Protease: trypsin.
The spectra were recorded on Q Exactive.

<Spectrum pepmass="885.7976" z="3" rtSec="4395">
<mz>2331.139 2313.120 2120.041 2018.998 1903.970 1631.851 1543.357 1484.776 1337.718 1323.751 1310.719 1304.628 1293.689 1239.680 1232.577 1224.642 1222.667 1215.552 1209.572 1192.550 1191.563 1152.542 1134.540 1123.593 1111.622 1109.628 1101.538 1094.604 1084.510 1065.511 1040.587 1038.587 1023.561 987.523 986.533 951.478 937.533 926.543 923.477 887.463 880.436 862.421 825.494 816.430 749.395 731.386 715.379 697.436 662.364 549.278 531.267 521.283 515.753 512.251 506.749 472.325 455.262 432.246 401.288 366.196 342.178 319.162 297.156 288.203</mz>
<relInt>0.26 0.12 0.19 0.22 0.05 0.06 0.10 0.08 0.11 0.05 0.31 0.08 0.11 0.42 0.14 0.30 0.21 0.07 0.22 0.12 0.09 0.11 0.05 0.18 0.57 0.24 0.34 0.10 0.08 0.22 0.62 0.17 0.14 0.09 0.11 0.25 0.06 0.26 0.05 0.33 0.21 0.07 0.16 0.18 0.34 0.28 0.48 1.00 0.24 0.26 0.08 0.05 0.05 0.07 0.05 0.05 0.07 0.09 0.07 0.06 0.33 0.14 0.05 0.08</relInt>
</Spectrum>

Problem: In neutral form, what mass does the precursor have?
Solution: Taking the proton mass 1.00728 off the m/z and then multiplying by 3 gives 2654.371 Da.

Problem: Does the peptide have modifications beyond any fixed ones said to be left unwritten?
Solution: No, nothing to report.

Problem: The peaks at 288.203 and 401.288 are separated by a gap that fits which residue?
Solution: The residue matching the gap of 113.085 is leucine or isoleucine (L/I), residue mass 113.084.

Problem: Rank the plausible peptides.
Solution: NNILQQSTMAMLAQANTQPQAILR
Certainty: firm

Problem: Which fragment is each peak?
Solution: y2 = 288.20, internal-PQA = 297.16, b3 = 342.18, y3 = 401.29, b4 = 455.26, y4 = 472.33, y6 = 697.44, y7 = 825.49, y8 = 926.54, y9-NH3 = 1023.56, y9 = 1040.59, b10-NH3 = 1084.51, y10-NH3 = 1094.60, b10 = 1101.54, y10 = 1111.62, b11-NH3 = 1215.55, b11 = 1232.58, y11 = 1239.68, y12-NH3 = 1293.69, y12 = 1310.72